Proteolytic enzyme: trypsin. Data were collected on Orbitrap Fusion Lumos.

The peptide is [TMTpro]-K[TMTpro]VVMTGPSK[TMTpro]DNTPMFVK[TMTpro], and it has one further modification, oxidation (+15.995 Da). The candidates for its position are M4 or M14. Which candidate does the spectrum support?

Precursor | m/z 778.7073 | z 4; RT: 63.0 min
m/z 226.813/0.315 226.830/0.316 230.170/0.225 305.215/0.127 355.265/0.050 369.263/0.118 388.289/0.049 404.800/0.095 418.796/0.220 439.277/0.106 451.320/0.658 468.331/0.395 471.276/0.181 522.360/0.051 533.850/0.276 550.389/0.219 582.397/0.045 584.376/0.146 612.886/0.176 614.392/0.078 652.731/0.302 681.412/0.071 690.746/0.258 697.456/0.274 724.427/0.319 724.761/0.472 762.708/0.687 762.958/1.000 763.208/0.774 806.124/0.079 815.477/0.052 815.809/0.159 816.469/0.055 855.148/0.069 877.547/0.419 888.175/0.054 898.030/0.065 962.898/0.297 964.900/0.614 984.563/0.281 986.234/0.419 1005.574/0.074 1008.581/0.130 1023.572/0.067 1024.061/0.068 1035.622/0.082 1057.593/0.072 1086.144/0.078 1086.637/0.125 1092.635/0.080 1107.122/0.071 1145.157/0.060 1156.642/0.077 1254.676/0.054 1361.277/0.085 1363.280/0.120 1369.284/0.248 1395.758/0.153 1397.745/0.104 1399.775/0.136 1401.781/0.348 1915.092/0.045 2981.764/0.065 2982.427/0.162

The site that agrees with b4 2+ at 533.850, b10 3+ at 652.731 and b12 3+ at 724.427 is M14 and not M4. Position of the modification: M14. Written out: [TMTpro]-K[TMTpro]VVMTGPSK[TMTpro]DNTPM[Oxidation]FVK[TMTpro].

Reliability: 0.99
Assigned peaks: 762.958 -> parent-CH4SO 4+ 13C, 763.208 -> parent-CH4SO 4+ 13C2, 762.708 -> parent-CH4SO 4+, 451.320 -> y1, 724.761 -> b12 3+ 13C, 877.547 -> y5-CH4SO, 468.331 -> b3 2+, 724.427 -> b12 3+, 652.731 -> b10 3+, 533.850 -> b4 2+, 697.456 -> y3, 690.746 -> b11 3+, 418.796 -> b2 2+, 550.389 -> y2, 471.276 -> y5 2+, 612.886 -> b6 2+, 584.376 -> b5 2+, 305.215 -> whole tag, 1086.637 -> b12 2+ 13C, 369.263 -> b1 2+, 439.277 -> y5-CH4SO 2+, 1035.622 -> b11 2+, 1092.635 -> y7-CH4SO, 614.392 -> b9 3+, 1086.144 -> b12 2+, 1156.642 -> y7, 1023.572 -> y13 2+